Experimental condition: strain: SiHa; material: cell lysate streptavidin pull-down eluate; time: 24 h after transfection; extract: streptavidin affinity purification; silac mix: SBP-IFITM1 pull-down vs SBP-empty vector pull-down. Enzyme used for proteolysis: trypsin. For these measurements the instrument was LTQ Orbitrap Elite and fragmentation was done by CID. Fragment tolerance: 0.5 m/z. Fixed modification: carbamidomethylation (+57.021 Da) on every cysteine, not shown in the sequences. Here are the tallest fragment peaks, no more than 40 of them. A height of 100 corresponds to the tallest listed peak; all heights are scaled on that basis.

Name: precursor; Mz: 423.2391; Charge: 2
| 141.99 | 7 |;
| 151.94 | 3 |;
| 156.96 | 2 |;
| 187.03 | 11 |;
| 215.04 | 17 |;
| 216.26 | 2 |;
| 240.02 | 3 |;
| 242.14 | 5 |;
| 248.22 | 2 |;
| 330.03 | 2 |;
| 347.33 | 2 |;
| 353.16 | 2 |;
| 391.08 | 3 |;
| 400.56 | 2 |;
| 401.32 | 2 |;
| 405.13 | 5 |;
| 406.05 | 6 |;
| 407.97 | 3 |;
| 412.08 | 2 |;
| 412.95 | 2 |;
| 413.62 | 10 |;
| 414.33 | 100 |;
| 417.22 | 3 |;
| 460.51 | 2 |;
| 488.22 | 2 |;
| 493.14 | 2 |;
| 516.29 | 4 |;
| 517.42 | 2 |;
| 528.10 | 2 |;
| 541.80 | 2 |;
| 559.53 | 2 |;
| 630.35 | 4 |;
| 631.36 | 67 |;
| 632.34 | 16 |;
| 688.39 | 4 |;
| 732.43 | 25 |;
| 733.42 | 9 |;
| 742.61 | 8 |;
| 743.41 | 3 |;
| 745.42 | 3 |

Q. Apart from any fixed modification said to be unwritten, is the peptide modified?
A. Yes. Reportable: a heavy SILAC label on K7.

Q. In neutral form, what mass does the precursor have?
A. Result 844.464 Da; calc: (m/z − 1.00728) × 2.

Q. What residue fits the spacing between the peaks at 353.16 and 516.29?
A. The observed gap, 163.13, agrees with the residue mass of tyrosine (Y), 163.06.

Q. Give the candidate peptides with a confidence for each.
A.
  LTDYISK[Label:13C(6)]	99%

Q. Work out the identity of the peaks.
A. 240.02 (y_2), 353.16 (y_3), 516.29 (y_4), 631.36 (y_5), 732.43 (y_6), 215.04 (b_2), 330.03 (b_3), 187.03 (a_2), 414.33 (parent-H2O²⁺), 517.42 (y_4 iso1), 632.34 (y_5 iso1), 733.42 (y_6 iso1)

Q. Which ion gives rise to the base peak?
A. The identity of the m/z 414.33 peak is parent-H2O²⁺: the whole peptide after loss of water.

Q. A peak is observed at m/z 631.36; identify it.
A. The signal at m/z 631.36 is annotated y_5: the last 5 residues (DYISK), charge 1+.